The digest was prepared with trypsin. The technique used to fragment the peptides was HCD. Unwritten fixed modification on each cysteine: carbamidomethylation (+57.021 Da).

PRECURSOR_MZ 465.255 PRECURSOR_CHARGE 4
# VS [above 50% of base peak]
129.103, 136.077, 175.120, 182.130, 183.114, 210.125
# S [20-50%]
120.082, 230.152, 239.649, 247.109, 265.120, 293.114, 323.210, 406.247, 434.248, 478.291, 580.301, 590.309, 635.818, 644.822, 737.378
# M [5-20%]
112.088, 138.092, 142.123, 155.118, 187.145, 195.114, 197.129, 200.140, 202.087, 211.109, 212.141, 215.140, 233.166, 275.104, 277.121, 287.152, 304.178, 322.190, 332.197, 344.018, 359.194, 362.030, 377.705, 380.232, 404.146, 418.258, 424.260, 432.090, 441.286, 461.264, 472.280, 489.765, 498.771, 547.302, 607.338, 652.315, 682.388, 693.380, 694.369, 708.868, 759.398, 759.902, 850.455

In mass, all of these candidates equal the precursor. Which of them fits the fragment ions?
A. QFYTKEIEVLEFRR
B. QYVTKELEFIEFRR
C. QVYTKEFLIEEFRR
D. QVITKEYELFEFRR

Answer: D (QVITKEYELFEFRR). b and y ion matches: 4 for A, 6 for B, 4 for C and 11 for D.

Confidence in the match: 99%
Peak annotations: immonium R-NH3 (112.088), immonium F (120.082), immonium Y (136.077), y1 (175.120), int IT-CO (187.145), int IT-H2O (197.129), a2 (200.140), b2-H2O (210.125), b2-NH3 (211.109), int TK-H2O (212.141), int IT (215.140), int TK (230.152), y3^2+ (239.649), int EY-CO (265.120), int EY-H2O (275.104), int FE (277.121), int EY (293.114), int FR (304.178), b3-H2O (323.210), int TKE (359.194), y5^2+ (377.705), b4-H2O (424.260), y6^2+ (434.248), y3-NH3 (461.264), int ITKE (472.280), y3 (478.291), y7-H2O^2+ (489.765), y7^2+ (498.771), y8^2+ (580.301), y4-NH3 (590.309), y4 (607.338), y9-H2O^2+ (635.818), y9^2+ (644.822), y10^2+ (708.868), y5-NH3 (737.378), y11^2+ (759.398), y11^2+ isotope (759.902), y6-NH3 (850.455)